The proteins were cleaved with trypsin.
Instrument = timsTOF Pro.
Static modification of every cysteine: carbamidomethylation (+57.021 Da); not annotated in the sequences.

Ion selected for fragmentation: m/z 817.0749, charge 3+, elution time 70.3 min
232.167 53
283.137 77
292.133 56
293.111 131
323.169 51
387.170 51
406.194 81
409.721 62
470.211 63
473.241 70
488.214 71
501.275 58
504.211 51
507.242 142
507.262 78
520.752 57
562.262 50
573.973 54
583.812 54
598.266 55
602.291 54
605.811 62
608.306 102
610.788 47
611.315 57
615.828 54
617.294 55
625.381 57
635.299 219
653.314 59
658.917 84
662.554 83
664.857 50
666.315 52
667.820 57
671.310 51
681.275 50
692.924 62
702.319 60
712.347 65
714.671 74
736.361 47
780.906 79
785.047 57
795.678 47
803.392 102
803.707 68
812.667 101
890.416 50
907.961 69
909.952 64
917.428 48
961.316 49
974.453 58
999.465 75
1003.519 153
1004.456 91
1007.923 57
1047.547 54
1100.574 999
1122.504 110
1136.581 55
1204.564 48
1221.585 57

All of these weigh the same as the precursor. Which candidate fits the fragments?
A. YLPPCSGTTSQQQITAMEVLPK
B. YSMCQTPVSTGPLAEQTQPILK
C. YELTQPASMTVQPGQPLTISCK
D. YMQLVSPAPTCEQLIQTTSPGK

YELTQPASMTVQPGQPLTISCK, choice C.

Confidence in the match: high, 99%
Fragment ions:
283.14: int(QPG)
293.11: b2
387.17: int(PASM)
406.19: b3
409.72: y7 2+
488.21: int(PASMT)
507.24: b4
507.26: y4
605.81: y11-H2O 2+
608.31: y5
617.29: b5-H2O
635.30: b5
803.39: b7
890.42: b8
907.96: y17 2+
1003.52: y9
1004.46: b9-NH3
1100.57: y10
1122.50: b10
1204.56: b11-NH3
1221.59: b11